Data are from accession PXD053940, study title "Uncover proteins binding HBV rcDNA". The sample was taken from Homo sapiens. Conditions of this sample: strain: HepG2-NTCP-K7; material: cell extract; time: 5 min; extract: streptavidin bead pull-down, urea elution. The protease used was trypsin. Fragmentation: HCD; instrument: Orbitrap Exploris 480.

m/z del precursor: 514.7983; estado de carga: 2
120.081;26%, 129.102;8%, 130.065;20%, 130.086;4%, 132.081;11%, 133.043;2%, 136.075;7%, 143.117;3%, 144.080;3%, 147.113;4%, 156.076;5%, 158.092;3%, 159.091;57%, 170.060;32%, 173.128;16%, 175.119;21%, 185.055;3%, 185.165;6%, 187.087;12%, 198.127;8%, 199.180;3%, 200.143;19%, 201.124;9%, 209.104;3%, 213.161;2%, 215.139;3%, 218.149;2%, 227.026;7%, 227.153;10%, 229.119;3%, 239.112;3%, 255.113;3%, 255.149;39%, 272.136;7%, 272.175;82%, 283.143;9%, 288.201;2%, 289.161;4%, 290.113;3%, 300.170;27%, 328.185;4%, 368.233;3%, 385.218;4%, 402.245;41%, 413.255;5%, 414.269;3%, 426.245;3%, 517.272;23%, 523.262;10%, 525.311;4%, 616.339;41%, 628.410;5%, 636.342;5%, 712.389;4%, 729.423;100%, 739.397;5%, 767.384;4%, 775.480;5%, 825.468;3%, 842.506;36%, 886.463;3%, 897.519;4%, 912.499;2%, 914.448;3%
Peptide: WLLVDLNR - very high, 99%
Modified residues: none | Formula: C48H77N13O12 | Precursor error: +0.6 ppm | Matched intensity: 59% | Bond coverage: 7 of 7 | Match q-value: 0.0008 | Species: Homo sapiens | Termini: one end was not made by the enzyme | Residues the ladder does not order: none
Assignments: {"158.09": "y1-NH3", "159.09": "imm(W)", "175.12": "y1", "185.17": "internal LV-CO", "201.12": "internal DL-CO", "213.16": "internal LV", "229.12": "internal DL", "272.14": "y2-NH3", "272.18": "a2", "289.16": "y2", "300.17": "b2", "328.19": "internal LVD", "385.22": "y3-NH3", "402.25": "y3", "413.26": "b3", "517.27": "y4", "616.34": "y5", "712.39": "y6-NH3", "729.42": "y6", "842.51": "y7"}